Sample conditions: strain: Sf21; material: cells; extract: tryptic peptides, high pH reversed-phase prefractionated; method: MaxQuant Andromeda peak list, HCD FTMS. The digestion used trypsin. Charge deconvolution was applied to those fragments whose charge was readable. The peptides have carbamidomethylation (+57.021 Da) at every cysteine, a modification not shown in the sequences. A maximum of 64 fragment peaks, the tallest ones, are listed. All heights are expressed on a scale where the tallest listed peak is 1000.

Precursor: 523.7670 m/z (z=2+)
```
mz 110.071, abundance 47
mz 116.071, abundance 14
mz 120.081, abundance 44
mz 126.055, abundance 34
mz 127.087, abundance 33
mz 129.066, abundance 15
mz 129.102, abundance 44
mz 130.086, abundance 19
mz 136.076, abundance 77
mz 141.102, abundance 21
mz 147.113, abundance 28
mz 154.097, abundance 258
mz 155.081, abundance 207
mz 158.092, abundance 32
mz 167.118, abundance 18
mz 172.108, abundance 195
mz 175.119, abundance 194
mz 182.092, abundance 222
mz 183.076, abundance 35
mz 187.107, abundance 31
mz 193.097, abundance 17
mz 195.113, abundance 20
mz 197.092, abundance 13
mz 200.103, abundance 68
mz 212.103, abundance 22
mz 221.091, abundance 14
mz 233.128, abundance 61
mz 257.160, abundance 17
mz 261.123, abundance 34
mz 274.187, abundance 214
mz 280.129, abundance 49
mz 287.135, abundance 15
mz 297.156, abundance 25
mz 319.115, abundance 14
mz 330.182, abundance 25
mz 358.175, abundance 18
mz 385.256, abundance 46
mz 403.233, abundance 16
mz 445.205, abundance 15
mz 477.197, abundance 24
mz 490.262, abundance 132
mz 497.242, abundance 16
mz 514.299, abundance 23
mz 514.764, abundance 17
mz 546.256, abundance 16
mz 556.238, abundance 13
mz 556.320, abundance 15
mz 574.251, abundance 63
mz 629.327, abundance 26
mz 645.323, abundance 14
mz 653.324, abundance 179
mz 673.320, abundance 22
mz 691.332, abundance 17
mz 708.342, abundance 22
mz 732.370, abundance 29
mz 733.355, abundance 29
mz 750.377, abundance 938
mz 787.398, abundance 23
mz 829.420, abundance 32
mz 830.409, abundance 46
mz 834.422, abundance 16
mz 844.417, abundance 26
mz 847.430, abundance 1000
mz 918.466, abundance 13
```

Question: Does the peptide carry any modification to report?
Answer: No reportable modification.

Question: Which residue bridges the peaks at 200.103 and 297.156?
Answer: The gap comes to 97.053. The residue that fits is proline (P), residue mass 97.053.

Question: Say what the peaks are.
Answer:
mz,ion
847.430,y7
750.377,y6
182.092,b2-H2O
274.187,y2
172.108,a2
175.119,y1
653.324,y5
490.262,y4
136.076,immonium Y
200.103,b2
574.251,int. PPYSE
233.128,int. PY-CO
280.129,b3-NH3
830.409,y7-NH3
183.076,b2-NH3
261.123,int. PY
829.420,y7-H2O
158.092,y1-NH3
733.355,y6-NH3
732.370,y6-H2O
297.156,b3
477.197,int. PYSE
673.320,int. PPYSEV
195.113,int. PP
167.118,int. PP-CO
358.175,int. PPY
514.764,parent-H2O++
257.160,y2-NH3
403.233,y3
445.205,int. PPYS
918.466,y8

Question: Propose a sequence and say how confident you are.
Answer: QAPPYSEVR
Assignment confidence: 99%